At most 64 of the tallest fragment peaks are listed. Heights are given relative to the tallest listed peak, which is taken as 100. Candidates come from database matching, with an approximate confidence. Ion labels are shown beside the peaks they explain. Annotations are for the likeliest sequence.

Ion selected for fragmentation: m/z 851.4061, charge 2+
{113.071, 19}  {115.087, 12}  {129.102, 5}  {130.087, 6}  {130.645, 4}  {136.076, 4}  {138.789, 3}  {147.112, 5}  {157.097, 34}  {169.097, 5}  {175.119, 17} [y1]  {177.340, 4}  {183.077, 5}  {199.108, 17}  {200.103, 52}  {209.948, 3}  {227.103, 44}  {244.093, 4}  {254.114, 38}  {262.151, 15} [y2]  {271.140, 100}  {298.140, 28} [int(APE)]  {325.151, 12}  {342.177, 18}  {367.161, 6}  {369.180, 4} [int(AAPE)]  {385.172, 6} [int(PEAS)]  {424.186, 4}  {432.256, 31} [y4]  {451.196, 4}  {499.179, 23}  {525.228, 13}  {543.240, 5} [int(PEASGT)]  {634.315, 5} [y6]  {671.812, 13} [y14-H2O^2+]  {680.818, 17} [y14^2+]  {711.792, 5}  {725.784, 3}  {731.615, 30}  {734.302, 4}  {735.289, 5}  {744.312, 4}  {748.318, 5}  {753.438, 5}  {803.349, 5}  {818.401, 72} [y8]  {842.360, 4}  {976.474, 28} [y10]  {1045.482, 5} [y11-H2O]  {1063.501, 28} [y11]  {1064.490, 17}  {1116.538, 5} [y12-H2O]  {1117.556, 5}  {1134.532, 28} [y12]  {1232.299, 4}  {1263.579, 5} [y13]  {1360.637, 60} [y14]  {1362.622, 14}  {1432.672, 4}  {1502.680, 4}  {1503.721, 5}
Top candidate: [+43.0058]-RAAPEASGTPSSDAVSR
Estimated confidence: probable
Modifications: carbamylation on the N-terminus
Formula: C67H112N24O28
Calculated monoisotopic mass: 1700.8078 Da
Protein match: Coronin-1A (CORO1A, P31146)
Location: 416-432
Species: Homo sapiens
Stretches of unproven order: R1-A3, G8-T9, P10-S11, S12-D13, A14-V15

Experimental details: The sample was sourced from Homo sapiens. Recorded for this sample: run type: fraction series; material: post-mortem brain tissue; clinical group: dementia; fraction: ERLIC fraction 16. Cleavage enzyme: trypsin. Frag. method: HCD.